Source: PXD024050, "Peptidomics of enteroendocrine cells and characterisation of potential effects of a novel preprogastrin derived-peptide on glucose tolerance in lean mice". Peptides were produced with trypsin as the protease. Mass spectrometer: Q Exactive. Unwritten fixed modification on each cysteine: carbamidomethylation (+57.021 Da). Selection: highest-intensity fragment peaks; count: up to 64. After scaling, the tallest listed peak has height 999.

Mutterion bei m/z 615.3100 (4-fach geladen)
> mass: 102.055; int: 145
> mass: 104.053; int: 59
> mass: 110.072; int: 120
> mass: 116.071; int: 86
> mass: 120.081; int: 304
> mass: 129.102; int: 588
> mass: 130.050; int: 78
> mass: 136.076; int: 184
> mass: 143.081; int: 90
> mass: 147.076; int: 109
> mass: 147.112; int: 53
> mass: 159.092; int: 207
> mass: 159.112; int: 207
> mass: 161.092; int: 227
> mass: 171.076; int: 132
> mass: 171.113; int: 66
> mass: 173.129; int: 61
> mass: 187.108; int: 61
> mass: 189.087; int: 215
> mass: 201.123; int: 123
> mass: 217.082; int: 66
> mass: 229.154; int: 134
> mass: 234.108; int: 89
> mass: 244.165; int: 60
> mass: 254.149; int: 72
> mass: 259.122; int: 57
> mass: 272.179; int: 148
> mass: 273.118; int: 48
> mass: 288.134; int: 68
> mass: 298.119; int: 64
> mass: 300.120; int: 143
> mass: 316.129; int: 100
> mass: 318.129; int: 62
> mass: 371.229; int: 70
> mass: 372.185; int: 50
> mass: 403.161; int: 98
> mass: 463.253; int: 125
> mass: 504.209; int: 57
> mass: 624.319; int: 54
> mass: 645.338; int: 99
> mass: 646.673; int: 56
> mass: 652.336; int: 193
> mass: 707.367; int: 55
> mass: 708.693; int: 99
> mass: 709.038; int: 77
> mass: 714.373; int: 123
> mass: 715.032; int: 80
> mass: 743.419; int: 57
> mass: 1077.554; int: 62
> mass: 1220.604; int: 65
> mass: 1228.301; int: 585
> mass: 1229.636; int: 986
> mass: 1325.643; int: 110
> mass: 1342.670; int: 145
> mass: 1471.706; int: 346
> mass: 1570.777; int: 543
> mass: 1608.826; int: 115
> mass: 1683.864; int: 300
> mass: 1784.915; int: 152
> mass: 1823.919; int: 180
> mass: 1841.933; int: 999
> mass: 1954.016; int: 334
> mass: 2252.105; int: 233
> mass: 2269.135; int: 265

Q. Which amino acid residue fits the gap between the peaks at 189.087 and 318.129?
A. A difference of 129.042 is observed; it matches glutamate (E), residue mass 129.043.

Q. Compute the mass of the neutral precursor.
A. Result 2457.211 Da; calc: (m/z − 1.00728) × 4.

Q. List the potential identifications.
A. TSEWIGTLVEQHRETLDTKSQ, probability 99%

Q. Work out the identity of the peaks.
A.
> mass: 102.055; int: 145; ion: Imm-E
> mass: 104.053; int: 59; ion: ?
> mass: 110.072; int: 120; ion: Imm-H
> mass: 116.071; int: 86; ion: ?
> mass: 120.081; int: 304; ion: ?
> mass: 129.102; int: 588; ion: ?
> mass: 130.050; int: 78; ion: y(1)-NH3+
> mass: 136.076; int: 184; ion: ?
> mass: 143.081; int: 90; ion: ?
> mass: 147.076; int: 109; ion: y(1)+
> mass: 147.112; int: 53; ion: ?
> mass: 159.092; int: 207; ion: Imm-W
> mass: 159.112; int: 207; ion: ?
> mass: 161.092; int: 227; ion: a(2)+
> mass: 171.076; int: 132; ion: b(2)-H2O+
> mass: 171.113; int: 66; ion: int IG
> mass: 173.129; int: 61; ion: ?
> mass: 187.108; int: 61; ion: ?
> mass: 189.087; int: 215; ion: b(2)+
> mass: 201.123; int: 123; ion: ?
> mass: 217.082; int: 66; ion: y(2)-NH3+
> mass: 229.154; int: 134; ion: ?
> mass: 234.108; int: 89; ion: y(2)+
> mass: 244.165; int: 60; ion: ?
> mass: 254.149; int: 72; ion: ?
> mass: 259.122; int: 57; ion: ?
> mass: 272.179; int: 148; ion: ?
> mass: 273.118; int: 48; ion: ?
> mass: 288.134; int: 68; ion: int EW-CO
> mass: 298.119; int: 64; ion: int EW-H2O
> mass: 300.120; int: 143; ion: b(3)-H2O+
> mass: 316.129; int: 100; ion: int EW
> mass: 318.129; int: 62; ion: b(3)+
> mass: 371.229; int: 70; ion: int GTLV
> mass: 372.185; int: 50; ion: ?
> mass: 403.161; int: 98; ion: int SEW
> mass: 463.253; int: 125; ion: y(4)+
> mass: 504.209; int: 57; ion: b(4)+
> mass: 624.319; int: 54; ion: ?
> mass: 645.338; int: 99; ion: ?
> mass: 646.673; int: 56; ion: ?
> mass: 652.336; int: 193; ion: ?
> mass: 707.367; int: 55; ion: ?
> mass: 708.693; int: 99; ion: ?
> mass: 709.038; int: 77; ion: ?
> mass: 714.373; int: 123; ion: y(18)+++
> mass: 715.032; int: 80; ion: ?
> mass: 743.419; int: 57; ion: ?
> mass: 1077.554; int: 62; ion: y(9)+
> mass: 1220.604; int: 65; ion: ?
> mass: 1228.301; int: 585; ion: ?
> mass: 1229.636; int: 986; ion: ?
> mass: 1325.643; int: 110; ion: y(11)-NH3+
> mass: 1342.670; int: 145; ion: y(11)+
> mass: 1471.706; int: 346; ion: y(12)+
> mass: 1570.777; int: 543; ion: y(13)+
> mass: 1608.826; int: 115; ion: ?
> mass: 1683.864; int: 300; ion: y(14)+
> mass: 1784.915; int: 152; ion: y(15)+
> mass: 1823.919; int: 180; ion: y(16)-H2O+
> mass: 1841.933; int: 999; ion: y(16)+
> mass: 1954.016; int: 334; ion: ?
> mass: 2252.105; int: 233; ion: ?
> mass: 2269.135; int: 265; ion: ?

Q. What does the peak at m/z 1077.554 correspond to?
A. It is y(9)+ at m/z 1077.554: the last 9 residues (RETLDTKSQ), charge 1+.

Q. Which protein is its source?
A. 3 beta-hydroxysteroid dehydrogenase/Delta 5-->4-isomerase type 2 (Hsd3b2, P26149), residues 353 to 373; it is shared, with other genes numbering 2.